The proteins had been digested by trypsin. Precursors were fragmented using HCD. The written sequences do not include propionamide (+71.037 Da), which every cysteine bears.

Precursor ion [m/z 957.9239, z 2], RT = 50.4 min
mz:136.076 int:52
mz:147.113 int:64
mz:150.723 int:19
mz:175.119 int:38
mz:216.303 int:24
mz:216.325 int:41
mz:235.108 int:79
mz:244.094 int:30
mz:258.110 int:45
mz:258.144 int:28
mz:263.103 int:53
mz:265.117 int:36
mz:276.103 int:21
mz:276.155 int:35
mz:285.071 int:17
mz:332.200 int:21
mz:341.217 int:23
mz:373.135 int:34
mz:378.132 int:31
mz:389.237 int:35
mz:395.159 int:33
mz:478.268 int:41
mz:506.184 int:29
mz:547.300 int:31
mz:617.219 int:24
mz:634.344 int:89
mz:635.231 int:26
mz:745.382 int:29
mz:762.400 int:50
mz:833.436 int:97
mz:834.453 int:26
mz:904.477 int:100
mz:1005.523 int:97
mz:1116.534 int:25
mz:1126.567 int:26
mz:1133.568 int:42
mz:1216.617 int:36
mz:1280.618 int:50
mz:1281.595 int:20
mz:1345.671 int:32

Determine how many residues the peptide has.
17 amino acid residues.

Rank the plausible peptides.
- DFDQEM(ox)QTAAQSSALEK (confident, 99%)

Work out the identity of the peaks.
[(147.113, "y1"), (235.108, "a2"), (244.094, "int DQ"), (258.110, "int QE"), (258.144, "y2-H2O"), (263.103, "b2"), (276.103, "int M(ox)Q"), (276.155, "y2"), (373.135, "int DQE"), (378.132, "b3"), (389.237, "y3"), (506.184, "b4"), (547.300, "y5"), (617.219, "b5-H2O"), (634.344, "y6"), (635.231, "b5"), (745.382, "y7-NH3"), (762.400, "y7"), (833.436, "y8"), (904.477, "y9"), (1005.523, "y10"), (1133.568, "y11"), (1216.617, "y12-CH4SO"), (1280.618, "y12")]

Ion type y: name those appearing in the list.
y1, y2, y3, y5, y6, y7, y8, y9, y10, y11 and y12.